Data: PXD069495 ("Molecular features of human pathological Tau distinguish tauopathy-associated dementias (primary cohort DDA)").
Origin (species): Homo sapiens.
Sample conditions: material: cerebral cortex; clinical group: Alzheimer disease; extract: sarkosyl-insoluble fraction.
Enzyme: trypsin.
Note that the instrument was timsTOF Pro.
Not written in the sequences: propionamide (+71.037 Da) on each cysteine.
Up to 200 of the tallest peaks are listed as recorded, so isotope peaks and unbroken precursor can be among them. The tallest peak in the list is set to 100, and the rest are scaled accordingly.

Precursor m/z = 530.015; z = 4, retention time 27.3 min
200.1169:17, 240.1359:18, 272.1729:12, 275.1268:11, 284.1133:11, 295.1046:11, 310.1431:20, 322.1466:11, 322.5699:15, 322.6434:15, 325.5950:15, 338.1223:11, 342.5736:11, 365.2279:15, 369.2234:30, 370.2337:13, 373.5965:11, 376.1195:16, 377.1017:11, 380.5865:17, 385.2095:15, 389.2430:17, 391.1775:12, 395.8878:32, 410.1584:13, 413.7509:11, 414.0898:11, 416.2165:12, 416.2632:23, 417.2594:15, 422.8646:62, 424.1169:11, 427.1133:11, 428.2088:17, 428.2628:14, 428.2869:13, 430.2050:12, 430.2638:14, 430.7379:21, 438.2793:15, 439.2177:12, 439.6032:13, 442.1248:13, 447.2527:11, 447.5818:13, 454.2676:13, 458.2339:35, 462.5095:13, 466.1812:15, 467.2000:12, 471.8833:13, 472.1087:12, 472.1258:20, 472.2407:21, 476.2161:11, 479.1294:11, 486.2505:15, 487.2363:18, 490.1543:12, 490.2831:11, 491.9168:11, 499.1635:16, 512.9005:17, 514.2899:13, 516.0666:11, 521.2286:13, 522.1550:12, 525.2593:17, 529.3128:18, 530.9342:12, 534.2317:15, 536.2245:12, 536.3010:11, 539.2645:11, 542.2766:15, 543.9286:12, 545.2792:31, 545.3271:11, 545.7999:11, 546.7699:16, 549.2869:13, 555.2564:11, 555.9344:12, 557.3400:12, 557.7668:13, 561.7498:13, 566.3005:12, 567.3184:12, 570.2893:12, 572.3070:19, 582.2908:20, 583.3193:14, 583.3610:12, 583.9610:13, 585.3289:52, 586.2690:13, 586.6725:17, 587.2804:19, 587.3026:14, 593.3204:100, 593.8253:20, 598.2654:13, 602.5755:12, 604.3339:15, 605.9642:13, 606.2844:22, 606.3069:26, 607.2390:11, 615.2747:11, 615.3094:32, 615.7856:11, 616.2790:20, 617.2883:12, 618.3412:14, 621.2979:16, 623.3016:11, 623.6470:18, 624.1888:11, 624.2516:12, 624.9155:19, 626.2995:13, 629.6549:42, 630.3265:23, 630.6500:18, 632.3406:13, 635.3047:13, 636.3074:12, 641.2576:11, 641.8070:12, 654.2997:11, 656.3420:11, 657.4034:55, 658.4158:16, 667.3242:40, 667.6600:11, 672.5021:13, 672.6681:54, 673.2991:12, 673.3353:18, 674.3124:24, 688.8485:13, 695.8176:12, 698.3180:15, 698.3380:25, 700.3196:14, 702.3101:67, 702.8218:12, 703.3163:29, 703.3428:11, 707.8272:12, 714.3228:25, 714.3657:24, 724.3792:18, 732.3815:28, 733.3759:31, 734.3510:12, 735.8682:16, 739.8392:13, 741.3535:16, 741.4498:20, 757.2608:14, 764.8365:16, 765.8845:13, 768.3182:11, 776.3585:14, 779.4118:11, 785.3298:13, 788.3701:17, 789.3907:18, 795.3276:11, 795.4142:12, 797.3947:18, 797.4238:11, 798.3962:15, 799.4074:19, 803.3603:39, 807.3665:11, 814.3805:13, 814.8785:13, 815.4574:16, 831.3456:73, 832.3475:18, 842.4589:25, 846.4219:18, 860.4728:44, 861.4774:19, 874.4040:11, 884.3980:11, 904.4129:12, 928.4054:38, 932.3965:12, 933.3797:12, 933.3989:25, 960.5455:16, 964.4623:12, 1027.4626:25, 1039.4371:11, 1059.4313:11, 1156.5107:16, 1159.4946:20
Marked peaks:
m/z 593.3204: y(10)^2
m/z 672.6681: y(17)^3
m/z 585.3289: y(5)-H2O
m/z 860.4728: y(7)
m/z 629.6549: y(16)^3
m/z 803.3603: b(7)
m/z 458.2339: b(4)
m/z 395.8878: y(10)^3
m/z 732.3815: y(6)
m/z 698.3380: internal PEVKED
m/z 842.4589: y(7)-H2O
m/z 714.3657: y(6)-H2O
m/z 430.7379: y(7)^2
m/z 472.2407: internal VKED
m/z 593.8253: y(10)^2 13C
m/z 861.4774: y(7) 13C
m/z 587.2804: b(5)
m/z 389.2430: y(3)
m/z 698.3180: b(6)-H2O
m/z 605.9642: y(15)^3
m/z 454.2676: internal PEVK
m/z 765.8845: y(13)^2
m/z 932.3965: b(8)
Peptide: TEAREESEPEVKEDVIEK
Probability correct: 0.99
Modifications: none
Theoretical neutral mass: 2116.0172 Da
Bonds covered: 10 of 17
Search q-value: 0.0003
Protein match: Microtubule-associated protein 1A (MAP1A, P78559)
Residues: 638-655
Taxon: Homo sapiens
Neutral mass: 2116.031 Da